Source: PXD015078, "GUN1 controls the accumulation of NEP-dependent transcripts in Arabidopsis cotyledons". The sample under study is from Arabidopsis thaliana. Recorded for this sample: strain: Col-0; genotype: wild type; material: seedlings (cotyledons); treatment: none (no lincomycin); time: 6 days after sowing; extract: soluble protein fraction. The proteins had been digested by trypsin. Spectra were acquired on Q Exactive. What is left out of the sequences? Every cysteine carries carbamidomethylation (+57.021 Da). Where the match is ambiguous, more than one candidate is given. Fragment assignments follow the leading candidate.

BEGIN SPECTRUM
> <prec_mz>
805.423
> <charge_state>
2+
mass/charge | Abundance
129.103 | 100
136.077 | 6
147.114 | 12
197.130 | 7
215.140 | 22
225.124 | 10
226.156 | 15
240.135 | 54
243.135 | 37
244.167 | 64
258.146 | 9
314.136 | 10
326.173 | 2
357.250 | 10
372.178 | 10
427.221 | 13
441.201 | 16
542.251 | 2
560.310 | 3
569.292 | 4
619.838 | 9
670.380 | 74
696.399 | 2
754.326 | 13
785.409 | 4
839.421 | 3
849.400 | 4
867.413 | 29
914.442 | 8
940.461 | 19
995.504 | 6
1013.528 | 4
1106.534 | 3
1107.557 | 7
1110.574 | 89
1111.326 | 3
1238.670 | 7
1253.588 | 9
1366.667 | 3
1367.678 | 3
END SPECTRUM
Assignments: y1 (147.114), y2 (244.167), y3 (357.250), y6 (670.380), y7 (785.409), y8 (914.442), y9 (1013.528), y10 (1110.574), y11 (1238.670), y11++ (619.838), b2 (243.135), b3 (372.178), b6 (696.399), b8 (940.461), b11 (1253.588), b12 (1366.667), y1-H2O (129.103), y2-H2O (226.156), y9-H2O (995.504), b2-H2O (225.124), b10-H2O (1106.534), a2 (215.140), internal-PV (197.130), internal-EK-H2O (240.135), internal-EK (258.146), internal-PSE (314.136), internal-PVE (326.173), internal-PSEL (427.221), internal-PVED (441.201), b12 13C (1367.678)
Matches:
* (+27.99)-TIEKPVEDPSELPK, 75%
* T(+27.99)IEKPVEDPSELPK, 10%
Measured neutral mass: 1608.831 Da